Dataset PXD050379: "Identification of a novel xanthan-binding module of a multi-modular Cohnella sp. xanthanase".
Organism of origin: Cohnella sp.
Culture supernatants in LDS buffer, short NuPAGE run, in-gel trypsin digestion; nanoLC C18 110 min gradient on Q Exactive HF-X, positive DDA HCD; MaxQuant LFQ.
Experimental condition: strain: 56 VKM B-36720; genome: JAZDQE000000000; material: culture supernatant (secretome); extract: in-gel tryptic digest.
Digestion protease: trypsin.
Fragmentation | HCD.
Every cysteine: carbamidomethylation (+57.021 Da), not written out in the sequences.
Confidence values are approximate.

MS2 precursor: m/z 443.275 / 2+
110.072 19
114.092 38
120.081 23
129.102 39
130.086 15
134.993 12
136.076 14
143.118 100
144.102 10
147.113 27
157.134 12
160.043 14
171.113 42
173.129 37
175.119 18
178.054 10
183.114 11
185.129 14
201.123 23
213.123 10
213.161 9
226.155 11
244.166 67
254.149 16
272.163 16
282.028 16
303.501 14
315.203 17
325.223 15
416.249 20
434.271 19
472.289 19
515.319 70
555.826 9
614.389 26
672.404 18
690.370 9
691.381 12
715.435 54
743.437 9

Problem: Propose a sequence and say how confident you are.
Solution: GLTVVTAPK 99%

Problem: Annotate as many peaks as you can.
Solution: y1-18 129.102; y1-17 130.086; a2 143.118; y1 147.113; b2 171.113; internal TV-28 173.129; internal TV-18 183.114; internal TV 201.123; y2-18 226.155; y2 244.166; b3-18 254.149; b3 272.163; y3 315.203; y4 416.249; precursor-18(2+) 434.271; y5 515.319; y6 614.389; y7 715.435

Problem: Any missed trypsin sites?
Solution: No, none.

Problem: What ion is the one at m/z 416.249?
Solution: The ion y4 gives the peak at m/z 416.249; it corresponds to the last 4 residues (TAPK), charge 1+.

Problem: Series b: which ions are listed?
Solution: b2 and b3.

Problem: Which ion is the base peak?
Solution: m/z 143.118 is a2: the first 2 residues (GL), charge 1+, minus CO.